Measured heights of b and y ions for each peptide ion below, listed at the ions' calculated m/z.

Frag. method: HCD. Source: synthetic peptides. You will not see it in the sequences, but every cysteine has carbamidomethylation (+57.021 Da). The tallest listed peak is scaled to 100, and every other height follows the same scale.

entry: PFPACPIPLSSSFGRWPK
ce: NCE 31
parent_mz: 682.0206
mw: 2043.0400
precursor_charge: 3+
m_z: [147.113, 244.166, 245.128, 342.181, 395.722, 413.218, 430.245, 439.238, 482.754, 526.270, 573.249, 582.812, 631.338, 643.367, 670.302, 687.880, 736.406, 783.386, 790.436, 807.909, 816.422, 851.940, 877.468, 900.467, 900.948, 964.500, 974.001, 993.523, 1051.532, 1164.616, 1261.669, 1374.753, 1471.806, 1631.836]
intensity: [5.0, 10.0, 44.0, 2.0, 2.0, 5.0, 4.0, 2.0, 4.0, 7.0, 19.0, 2.0, 66.0, 9.0, 3.0, 5.0, 53.0, 12.0, 9.0, 6.0, 44.0, 20.0, 10.0, 100.0, 97.0, 11.0, 6.0, 1.0, 20.0, 4.0, 63.0, 2.0, 15.0, 1.0]
ann: ["y1", "y2", "b2", "b3", "y6++", "b4", "y3", "y7++", "y8++", "y9++", "b5", "y10++", "y11++", "y5", "b6", "y12++", "y13++", "b7", "y6", "b15++", "y14++", "y15++", "y7", "y16++", "b16++", "y8", "y17++", "b9", "y9", "y10", "y11", "y12", "y13", "y14"]

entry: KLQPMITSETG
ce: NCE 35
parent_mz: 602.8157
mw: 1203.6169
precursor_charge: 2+
m_z: [177.087, 242.186, 299.673, 306.130, 356.215, 370.245, 393.162, 406.739, 467.298, 494.209, 565.300, 598.338, 607.293, 711.422, 812.470, 835.387, 899.502, 1028.544]
intensity: [100.0, 8.0, 5.0, 4.0, 3.0, 57.0, 2.0, 4.0, 3.0, 3.0, 2.0, 22.0, 1.0, 30.0, 13.0, 3.0, 10.0, 16.0]
ann: ["y2", "b2", "b5++", "y3", "b6++", "b3", "y4", "b7++", "b4", "y5", "b10++", "b5", "y6", "b6", "b7", "y8", "b8", "b9"]

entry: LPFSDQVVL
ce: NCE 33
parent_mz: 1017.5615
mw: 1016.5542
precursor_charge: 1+
m_z: [211.144, 231.170, 358.213, 445.245, 560.271, 688.330, 787.398, 886.467, 904.477]
intensity: [50.6, 3.5, 29.4, 24.7, 65.9, 100.0, 65.9, 17.7, 8.2]
ann: ["b2", "y2", "b3", "b4", "b5", "b6", "b7", "b8", "y8"]

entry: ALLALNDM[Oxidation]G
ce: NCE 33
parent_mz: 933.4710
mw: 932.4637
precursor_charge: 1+
m_z: [185.128, 223.075, 298.213, 338.102, 369.250, 452.145, 482.334, 565.229, 636.266, 749.350]
intensity: [49.0, 26.0, 100.0, 27.0, 77.0, 24.0, 10.0, 19.0, 5.0, 4.0]
ann: ["b2", "y2", "b3", "y3", "b4", "y4", "b5", "y5", "y6", "y7"]

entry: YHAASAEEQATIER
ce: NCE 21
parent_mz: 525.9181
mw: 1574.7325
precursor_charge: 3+
m_z: [175.119, 259.650, 295.169, 301.130, 304.162, 359.198, 365.661, 372.167, 417.246, 423.719, 430.183, 443.204, 488.241, 494.212, 518.293, 529.731, 530.236, 580.254, 589.330, 601.273, 638.312, 717.389, 730.315, 846.432, 859.358, 987.417, 1058.454]
intensity: [6.0, 7.0, 6.0, 8.0, 18.0, 16.0, 17.0, 3.0, 29.0, 10.0, 48.0, 6.0, 1.0, 49.0, 100.0, 37.0, 24.0, 9.0, 92.0, 30.0, 1.0, 32.0, 59.0, 9.0, 26.0, 7.0, 4.0]
ann: ["y1", "y4++", "y5++", "b2", "y2", "y6++", "b7++", "b3", "y3", "y7++", "b8++", "b4", "y8++", "b9++", "y4", "b10++", "b5", "b11++", "y5", "b6", "y12++", "y6", "b7", "y7", "b8", "b9", "b10"]

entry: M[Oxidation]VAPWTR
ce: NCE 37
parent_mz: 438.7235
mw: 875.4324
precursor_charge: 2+
m_z: [175.119, 247.111, 276.167, 280.153, 318.148, 462.246, 559.299, 630.336, 729.404]
intensity: [32.0, 29.0, 14.0, 17.0, 18.0, 19.0, 100.0, 70.0, 11.0]
ann: ["y1", "b2", "y2", "y4++", "b3", "y3", "y4", "y5", "y6"]

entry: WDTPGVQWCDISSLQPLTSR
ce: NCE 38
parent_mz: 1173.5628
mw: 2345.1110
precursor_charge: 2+
m_z: [175.119, 262.151, 302.114, 363.199, 403.161, 476.283, 557.235, 573.336, 656.304, 701.394, 814.478, 901.510, 972.486, 988.542, 1101.626, 1216.653, 1376.684, 1562.763, 1690.822]
intensity: [16.0, 13.0, 15.0, 15.0, 9.0, 4.0, 1.0, 100.0, 2.0, 21.0, 11.0, 21.0, 4.0, 50.0, 40.0, 24.0, 32.0, 22.0, 6.0]
ann: ["y1", "y2", "b2", "y3", "b3", "y4", "b5", "y5", "b6", "y6", "y7", "y8", "y17++", "y9", "y10", "y11", "y12", "y13", "y14"]

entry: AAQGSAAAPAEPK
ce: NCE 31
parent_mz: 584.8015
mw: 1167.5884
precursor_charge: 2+
m_z: [143.081, 147.113, 244.166, 271.140, 328.162, 373.208, 415.194, 486.231, 513.764, 541.298, 549.283, 557.268, 612.335, 683.372, 754.409, 841.441, 898.463, 1026.521]
intensity: [29.0, 17.0, 59.0, 20.0, 8.0, 3.0, 8.0, 4.0, 14.0, 89.0, 4.0, 7.0, 47.0, 62.0, 46.0, 30.0, 100.0, 9.0]
ann: ["b2", "y1", "y2", "b3", "b4", "y3", "b5", "b6", "y11++", "y5", "y12++", "b7", "y6", "y7", "y8", "y9", "y10", "y11"]

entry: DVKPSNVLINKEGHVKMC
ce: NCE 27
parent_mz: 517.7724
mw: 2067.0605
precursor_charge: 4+
m_z: [179.048, 215.103, 310.089, 321.166, 366.170, 370.701, 405.871, 427.243, 438.184, 443.565, 476.588, 494.739, 511.279, 527.282, 537.252, 551.760, 575.964, 587.000, 608.302, 618.662, 630.680, 641.325, 664.844, 714.379, 731.333, 740.394, 766.415, 771.400, 814.916, 853.478, 860.375, 863.442, 988.470]
intensity: [36.0, 6.0, 7.0, 5.0, 5.0, 5.0, 8.0, 4.0, 6.0, 15.0, 4.0, 7.0, 10.0, 5.0, 7.0, 41.0, 40.0, 2.0, 100.0, 22.0, 4.0, 52.0, 62.0, 4.0, 5.0, 34.0, 2.0, 2.0, 3.0, 4.0, 5.0, 2.0, 3.0]
ann: ["y1", "b2", "y2", "b6++", "y6++", "b7++", "y10+++", "b8++", "y3", "y11+++", "y12+++", "y8++", "b14+++", "b5", "y4", "y9++", "y15+++", "b16+++", "y10++", "y16+++", "b17+++", "b6", "y11++", "y12++", "y6", "b7", "b14++", "y13++", "y14++", "b8", "y7", "y15++", "y8"]

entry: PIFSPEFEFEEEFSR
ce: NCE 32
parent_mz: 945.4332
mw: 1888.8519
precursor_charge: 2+
m_z: [175.119, 211.144, 262.151, 358.213, 409.219, 445.245, 538.262, 667.305, 671.340, 723.315, 796.347, 943.416, 1072.458, 1219.527, 1348.569, 1445.622, 1532.654, 1679.722]
intensity: [22.0, 100.0, 7.0, 31.0, 9.0, 18.0, 9.0, 14.0, 3.0, 6.0, 7.0, 19.0, 12.0, 14.0, 4.0, 33.0, 13.0, 6.0]
ann: ["y1", "b2", "y2", "b3", "y3", "b4", "y4", "y5", "b6", "y11++", "y6", "y7", "y8", "y9", "y10", "y11", "y12", "y13"]

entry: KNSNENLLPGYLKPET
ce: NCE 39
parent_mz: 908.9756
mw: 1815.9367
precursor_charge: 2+
m_z: [120.066, 243.145, 249.108, 330.177, 346.161, 444.220, 457.241, 474.256, 573.263, 687.306, 800.390, 904.477, 913.474, 1067.548, 1230.611]
intensity: [4.7, 14.0, 14.0, 9.3, 100.0, 7.0, 4.7, 32.6, 14.0, 20.9, 27.9, 9.3, 25.6, 7.0, 7.0]
ann: ["y1", "b2", "y2", "b3", "y3", "b4", "b8++", "y4", "b5", "b6", "b7", "y8", "b8", "b10", "b11"]